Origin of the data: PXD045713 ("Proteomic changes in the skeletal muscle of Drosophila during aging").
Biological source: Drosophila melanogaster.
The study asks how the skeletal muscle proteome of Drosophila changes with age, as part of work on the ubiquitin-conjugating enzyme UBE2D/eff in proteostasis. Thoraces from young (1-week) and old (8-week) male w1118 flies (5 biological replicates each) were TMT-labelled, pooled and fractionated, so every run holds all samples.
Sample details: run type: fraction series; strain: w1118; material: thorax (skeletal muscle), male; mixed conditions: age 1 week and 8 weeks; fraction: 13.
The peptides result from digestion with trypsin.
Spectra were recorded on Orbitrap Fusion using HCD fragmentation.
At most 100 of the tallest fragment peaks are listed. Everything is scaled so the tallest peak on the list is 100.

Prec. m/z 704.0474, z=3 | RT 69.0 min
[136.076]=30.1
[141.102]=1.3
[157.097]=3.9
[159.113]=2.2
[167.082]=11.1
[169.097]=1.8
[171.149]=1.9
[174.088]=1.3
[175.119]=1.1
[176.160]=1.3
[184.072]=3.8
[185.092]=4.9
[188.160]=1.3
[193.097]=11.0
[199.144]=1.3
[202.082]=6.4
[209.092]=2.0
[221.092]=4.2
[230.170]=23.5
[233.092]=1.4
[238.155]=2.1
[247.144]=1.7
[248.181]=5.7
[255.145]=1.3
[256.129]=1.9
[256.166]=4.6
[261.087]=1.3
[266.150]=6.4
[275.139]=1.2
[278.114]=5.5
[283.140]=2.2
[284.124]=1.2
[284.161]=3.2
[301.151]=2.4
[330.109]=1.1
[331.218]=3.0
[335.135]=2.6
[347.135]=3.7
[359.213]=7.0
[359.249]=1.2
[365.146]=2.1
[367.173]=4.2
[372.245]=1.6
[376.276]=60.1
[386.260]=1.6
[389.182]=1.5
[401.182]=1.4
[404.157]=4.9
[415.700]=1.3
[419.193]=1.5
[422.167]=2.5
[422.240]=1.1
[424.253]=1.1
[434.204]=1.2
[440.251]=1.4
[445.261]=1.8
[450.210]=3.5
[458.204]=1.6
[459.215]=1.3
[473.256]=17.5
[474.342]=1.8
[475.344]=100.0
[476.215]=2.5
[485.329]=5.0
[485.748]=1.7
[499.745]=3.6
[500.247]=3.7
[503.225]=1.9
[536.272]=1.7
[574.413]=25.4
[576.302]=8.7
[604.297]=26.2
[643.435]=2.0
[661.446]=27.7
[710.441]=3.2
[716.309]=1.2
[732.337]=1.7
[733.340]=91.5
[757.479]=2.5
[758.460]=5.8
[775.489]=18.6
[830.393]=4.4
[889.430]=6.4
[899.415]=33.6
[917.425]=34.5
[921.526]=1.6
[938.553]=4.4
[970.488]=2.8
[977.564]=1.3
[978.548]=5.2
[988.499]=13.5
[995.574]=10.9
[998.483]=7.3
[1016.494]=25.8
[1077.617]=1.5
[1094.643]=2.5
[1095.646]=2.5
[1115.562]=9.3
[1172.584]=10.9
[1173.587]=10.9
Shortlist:
1. (tmt)-ENMEPSVVGYNSVVK(tmt): firm, 99%
Modifications: a TMT 6/10/11-plex tag on the N-terminus and a TMT 6/10/11-plex tag on K15
Formula: C87[13C]8H154N20[15N]2O29S
Precursor error: +1.0 ppm
Intensity explained: 89%
Backbone bonds with an ion: 14 of 14
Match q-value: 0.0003
Protein: Tiggrin (Tig, Q9VMD9)
Protein's organism: Drosophila melanogaster
Observed mass: 2109.120 Da
Interpreted peaks: 136.08 -> Y immonium; 157.10 -> VG internal; 167.08 -> PS-H2O internal; 171.15 -> VV-CO internal; 174.09 -> NS-CO internal; 184.07 -> NS-H2O internal; 185.09 -> PS internal; 193.10 -> GY-CO internal; 199.14 -> VV internal; 202.08 -> NS internal; 221.09 -> GY internal; 230.17 -> whole tag; 256.17 -> VVG internal; 266.15 -> PSV-H2O internal; 278.11 -> YN internal; 283.14 -> NSV-H2O internal; 284.16 -> PSV internal; 301.15 -> NSV internal; 331.22 -> a1; 335.14 -> GYN internal; 347.14 -> YNS-H2O internal; 359.21 -> b1; 359.25 -> y1-NH3; 365.15 -> YNS internal; 376.28 -> y1; 422.17 -> GYNS internal; 434.20 -> VGYN internal; 440.25 -> PSVVG internal; 445.26 -> a2; 473.26 -> b2; 475.34 -> y2; 574.41 -> y3; 576.30 -> a3; 604.30 -> b3; 643.44 -> y4-H2O; 661.45 -> y4; 716.31 -> b4-NH3; 733.34 -> b4; 757.48 -> y5-H2O; 758.46 -> y5-NH3; 775.49 -> y5; 830.39 -> b5; 889.43 -> a6; 899.42 -> b6-H2O; 917.43 -> b6; 921.53 -> y6-NH3; 938.55 -> y6; 977.56 -> y7-H2O; 978.55 -> y7-NH3; 988.50 -> a7; 995.57 -> y7; 998.48 -> b7-H2O; 1016.49 -> b7; 1077.62 -> y8-NH3; 1094.64 -> y8; 1095.65 -> y8 M+1; 1115.56 -> b8; 1172.58 -> b9; 1173.59 -> b9 M+1